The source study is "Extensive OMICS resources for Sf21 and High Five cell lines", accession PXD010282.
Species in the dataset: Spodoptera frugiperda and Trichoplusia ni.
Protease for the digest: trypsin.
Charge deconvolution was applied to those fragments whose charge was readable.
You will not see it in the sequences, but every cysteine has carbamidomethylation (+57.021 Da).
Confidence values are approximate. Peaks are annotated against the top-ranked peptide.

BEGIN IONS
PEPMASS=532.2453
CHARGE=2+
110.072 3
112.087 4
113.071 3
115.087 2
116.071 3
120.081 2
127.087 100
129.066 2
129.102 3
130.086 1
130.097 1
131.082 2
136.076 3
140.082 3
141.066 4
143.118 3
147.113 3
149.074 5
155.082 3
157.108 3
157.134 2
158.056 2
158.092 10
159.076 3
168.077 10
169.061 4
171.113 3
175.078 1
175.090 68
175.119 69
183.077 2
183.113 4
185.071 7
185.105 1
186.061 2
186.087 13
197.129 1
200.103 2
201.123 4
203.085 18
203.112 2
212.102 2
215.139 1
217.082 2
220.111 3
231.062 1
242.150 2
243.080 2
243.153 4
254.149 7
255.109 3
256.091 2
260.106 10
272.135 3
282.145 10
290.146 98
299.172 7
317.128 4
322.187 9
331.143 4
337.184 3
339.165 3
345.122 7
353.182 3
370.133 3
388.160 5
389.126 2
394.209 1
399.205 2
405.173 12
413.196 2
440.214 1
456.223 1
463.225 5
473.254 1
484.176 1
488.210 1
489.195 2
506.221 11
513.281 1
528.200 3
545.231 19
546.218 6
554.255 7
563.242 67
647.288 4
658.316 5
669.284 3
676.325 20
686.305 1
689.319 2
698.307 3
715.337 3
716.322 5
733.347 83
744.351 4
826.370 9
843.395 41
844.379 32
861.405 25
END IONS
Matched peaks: 175.12 = y1 +R | 290.15 = y2 +D | 405.17 = y3 +D | 506.22 = y4 +T | 563.24 = y5 +G | 676.33 = y6 +L | 733.35 = y7 +G | 861.41 = y8 +Q | 203.09 = b2 +AM | 331.14 = b3 +Q | 157.11 = y1-H2O | 158.09 = y1-NH3 | 272.14 = y2-H2O | 488.21 = y4-H2O | 489.20 = y4-NH3 | 545.23 = y5-H2O | 546.22 = y5-NH3 | 658.32 = y6-H2O | 715.34 = y7-H2O | 716.32 = y7-NH3 | 843.40 = y8-H2O | 844.38 = y8-NH3 | 175.09 = a2 | 131.08 = internal GT-CO | 141.07 = internal GT-H2O | 143.12 = internal GL-CO | 159.08 = internal GT | 171.11 = internal GL | 186.09 = internal QG | 217.08 = internal TD | 231.06 = internal DD | 260.11 = internal MQ | 299.17 = internal QGL | 317.13 = internal MQG | 112.09 = immonium R-NH3
Best hit: AMQGLGTDDR
Match confidence: firm
Elemental formula: C41H70N14O17S
Calculated monoisotopic mass: 1062.4764 Da
Explained intensity: 68%
Bond coverage: 8 of 9
Neutral mass: 1062.476 Da